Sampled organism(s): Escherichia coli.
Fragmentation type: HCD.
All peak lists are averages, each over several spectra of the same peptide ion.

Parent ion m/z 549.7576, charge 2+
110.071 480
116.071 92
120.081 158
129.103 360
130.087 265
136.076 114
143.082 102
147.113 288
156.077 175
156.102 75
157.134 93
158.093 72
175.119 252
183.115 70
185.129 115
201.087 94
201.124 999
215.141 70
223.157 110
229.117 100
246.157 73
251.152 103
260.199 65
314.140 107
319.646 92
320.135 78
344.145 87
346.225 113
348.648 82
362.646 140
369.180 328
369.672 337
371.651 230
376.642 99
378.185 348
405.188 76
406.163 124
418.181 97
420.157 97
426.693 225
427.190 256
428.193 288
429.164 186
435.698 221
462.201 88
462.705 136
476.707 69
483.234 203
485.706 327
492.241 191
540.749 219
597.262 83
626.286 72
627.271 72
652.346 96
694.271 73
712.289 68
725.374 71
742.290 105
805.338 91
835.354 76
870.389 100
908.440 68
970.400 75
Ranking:
  DIDVAAESLK plus a potassium ion in place of a proton (+37.956 Da), site not determined: secure
Protein match: 2-isopropylmalate synthase (leuA, P09151); Taxon: Escherichia coli
Labelled peaks: y1+ 147.113 | y2+ 260.199 | y7++ 378.185 | y8+ 870.389 | y8++ 435.698 | y9++ 492.241 | b2+ 229.117 | b3+ 344.145 | y1-H2O+ 129.103 | y1-NH3+ 130.087 | y6-H2O++ 319.646 | y6-NH3++ 320.135 | y7-H2O++ 369.180 | y7-NH3++ 369.672 | y8-H2O++ 426.693 | y8-NH3++ 427.190 | y9-H2O++ 483.234 | a2+ 201.124 | precursor-H2O++ 540.749 | AA internal 143.082